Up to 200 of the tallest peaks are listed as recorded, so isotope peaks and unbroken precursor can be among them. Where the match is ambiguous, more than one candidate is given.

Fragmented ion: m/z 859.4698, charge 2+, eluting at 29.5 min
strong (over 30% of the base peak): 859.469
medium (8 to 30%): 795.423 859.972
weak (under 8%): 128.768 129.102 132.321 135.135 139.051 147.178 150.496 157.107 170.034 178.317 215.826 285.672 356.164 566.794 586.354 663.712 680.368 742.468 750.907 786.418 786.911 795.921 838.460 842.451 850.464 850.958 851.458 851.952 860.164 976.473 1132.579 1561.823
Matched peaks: y(6) = 586.354, y(7) = 742.468, y(14) = 1561.823, b(8) = 976.473, b(9) = 1132.579, b(9)++ = 566.794, b(13)++ = 750.907, b(14)++ = 786.418, y(1)-H2O = 129.102, p-H2O++ = 850.464, p-NH3++ = 850.958, p++ = 859.469, p-NH3++ isotope = 851.458, p++ isotope = 859.972
Candidates, best first:
* RAYSQLQERPSALAK [90%]
Modified residues: none
Theoretical neutral mass: 1716.9271 Da
Precursor mass error: -1.2 ppm
Bond coverage: 5 of 14
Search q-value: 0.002
Measured neutral mass: 1716.925 Da
Residues the ladder does not order: A2-E8, P10-L13

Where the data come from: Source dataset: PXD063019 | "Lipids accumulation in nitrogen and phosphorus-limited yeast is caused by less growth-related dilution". The study covers Yarrowia lipolytica and Rhodotorula toruloides. The sample: strain: IFO0880; material: cells; method: label-free data-dependent acquisition, Orbitrap Fusion Lumos. Proteolytic enzyme: trypsin. How were the ions fragmented? By HCD.